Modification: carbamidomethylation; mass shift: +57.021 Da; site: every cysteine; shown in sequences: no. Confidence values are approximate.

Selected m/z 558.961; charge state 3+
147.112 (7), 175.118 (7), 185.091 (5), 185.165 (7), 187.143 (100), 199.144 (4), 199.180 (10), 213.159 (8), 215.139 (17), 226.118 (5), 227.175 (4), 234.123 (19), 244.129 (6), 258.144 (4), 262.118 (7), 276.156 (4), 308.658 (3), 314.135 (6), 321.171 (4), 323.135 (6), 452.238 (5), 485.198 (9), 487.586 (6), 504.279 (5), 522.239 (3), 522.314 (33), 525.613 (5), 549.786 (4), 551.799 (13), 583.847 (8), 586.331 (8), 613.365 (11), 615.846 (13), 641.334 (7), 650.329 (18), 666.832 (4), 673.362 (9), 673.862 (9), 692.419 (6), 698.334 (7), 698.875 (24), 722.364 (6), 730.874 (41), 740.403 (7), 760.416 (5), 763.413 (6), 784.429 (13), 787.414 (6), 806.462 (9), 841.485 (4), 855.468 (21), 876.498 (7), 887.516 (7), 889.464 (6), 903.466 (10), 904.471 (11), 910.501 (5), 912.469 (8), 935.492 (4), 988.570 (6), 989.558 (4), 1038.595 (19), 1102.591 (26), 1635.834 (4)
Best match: TLN[Deamidated]DKPELLAEM[Oxidation]RK
Confidence in the match: near certain
PTMs: deamidation on N3 and oxidation on M12
Formula: C71H123N19O25S
Calculated mass: 1673.8658 Da
Explained intensity: 56%
Bond coverage: 9 of 13
Protein's organism: Flavobacterium johnsoniae
Labelled peaks:
147.112  y1
650.329  y5
763.413  y6
876.498  y7
1102.591  y9
551.799  y9++
615.846  y10++
673.362  y11++
730.874  y12++
487.586  y12+++
787.414  y13++
215.139  b2
912.469  b8
586.331  y5-CH4SO
1038.595  y9-CH4SO
583.847  y10-CH4SO++
698.875  y12-CH4SO++
722.364  y12-NH3++
504.279  b9-H2O++
187.143  a2
199.180  int LL-CO
227.175  int LL
244.129  int DK
673.862  y11++ 13C

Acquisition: Species: Flavobacterium johnsoniae UW101. Recorded for this sample: strain: UW101; extract: SDS-PAGE gel bands, trypsin digest. Protease used: trypsin. Mass spectrometer used: Orbitrap Fusion Lumos.